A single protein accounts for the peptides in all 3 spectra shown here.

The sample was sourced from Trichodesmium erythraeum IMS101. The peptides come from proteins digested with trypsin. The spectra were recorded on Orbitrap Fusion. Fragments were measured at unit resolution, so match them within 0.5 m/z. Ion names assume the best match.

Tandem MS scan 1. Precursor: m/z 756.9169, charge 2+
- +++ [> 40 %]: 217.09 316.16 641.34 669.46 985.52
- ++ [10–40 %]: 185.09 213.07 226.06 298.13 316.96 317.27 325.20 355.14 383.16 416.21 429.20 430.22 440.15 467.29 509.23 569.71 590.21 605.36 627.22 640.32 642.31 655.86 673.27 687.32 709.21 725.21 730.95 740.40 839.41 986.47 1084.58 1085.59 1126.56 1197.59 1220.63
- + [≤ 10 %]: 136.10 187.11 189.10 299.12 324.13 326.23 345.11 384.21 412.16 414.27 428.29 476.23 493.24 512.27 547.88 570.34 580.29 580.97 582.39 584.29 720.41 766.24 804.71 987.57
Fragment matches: y4 (416.21), y6 +PQ (641.34), y9 +TQD (985.52), y9^2 (493.24), y10 +V (1084.58), y11 +L (1197.59), b2 +SE (217.09), b3 +V (316.16), b4 +L (429.20), b3-18 (298.13), b7-17 (740.40), a2 (189.10), y6+i (642.31), y9+i (986.47), y10+i (1085.59)
Sequence: SEVLVTQDPQVAVK
Reliability: 99%

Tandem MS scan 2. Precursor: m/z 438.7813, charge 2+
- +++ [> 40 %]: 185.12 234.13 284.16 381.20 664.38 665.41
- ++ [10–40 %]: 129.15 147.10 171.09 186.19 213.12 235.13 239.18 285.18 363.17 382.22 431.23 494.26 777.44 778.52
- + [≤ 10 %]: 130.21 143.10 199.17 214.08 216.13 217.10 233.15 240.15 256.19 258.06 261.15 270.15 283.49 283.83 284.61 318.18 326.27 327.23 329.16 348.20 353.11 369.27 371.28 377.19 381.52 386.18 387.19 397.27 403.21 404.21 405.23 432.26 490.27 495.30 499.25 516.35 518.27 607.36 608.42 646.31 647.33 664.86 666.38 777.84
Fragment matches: y1 +K (147.10), y2 +S (234.13), y3 +F (381.20), y4 +L (494.26), y5 +L (607.36), y6 +G (664.38), y7 +L (777.44), b2 +VL (213.12), b3 +G (270.15), y1-18 (129.15), y2-18 (216.13), y3-18 (363.17), y6-18 (646.31), a2 (185.12), y4+i (495.30)
Sequence: VLGLLFSK
Reliability: 99%

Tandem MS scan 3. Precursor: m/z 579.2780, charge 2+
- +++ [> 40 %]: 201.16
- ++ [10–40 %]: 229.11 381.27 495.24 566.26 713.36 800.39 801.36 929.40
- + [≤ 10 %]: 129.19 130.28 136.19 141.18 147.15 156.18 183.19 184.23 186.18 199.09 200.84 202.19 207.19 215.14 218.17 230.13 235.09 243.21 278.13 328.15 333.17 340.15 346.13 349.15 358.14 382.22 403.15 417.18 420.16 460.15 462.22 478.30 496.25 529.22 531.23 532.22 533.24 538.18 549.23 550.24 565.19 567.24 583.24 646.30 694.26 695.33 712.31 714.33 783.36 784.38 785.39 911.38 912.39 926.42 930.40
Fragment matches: y1 +K (147.15), y2 +A (218.17), y3 +Y (381.27), y4 +N (495.24), y5 +A (566.26), y6 +F (713.36), y7 +S (800.39), y8 +E (929.40), b2 +DL (229.11), b3 +E (358.14), y1-18 (129.19), y4-17 (478.30), y5-17 (549.23), y7-17 (783.36), y8-18 (911.38), b3-18 (340.15), a2 (201.16), a4 (417.18), Y immonium (136.19), y3+i (382.22), y4+i (496.25), y5+i (567.24), y6+i (714.33), y7+i (801.36), y8+i (930.40)
Sequence: DLESFANYAK
Reliability: 99%

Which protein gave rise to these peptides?
Ornithine carbamoyltransferase (Tery_1323, Q116D0).

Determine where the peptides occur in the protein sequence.
VLGLLFSK (42-49), DLESFANYAK (108-117), SEVLVTQDPQVAVK (202-215).

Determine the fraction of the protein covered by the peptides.
Out of 306 residues, 32; that is 10%.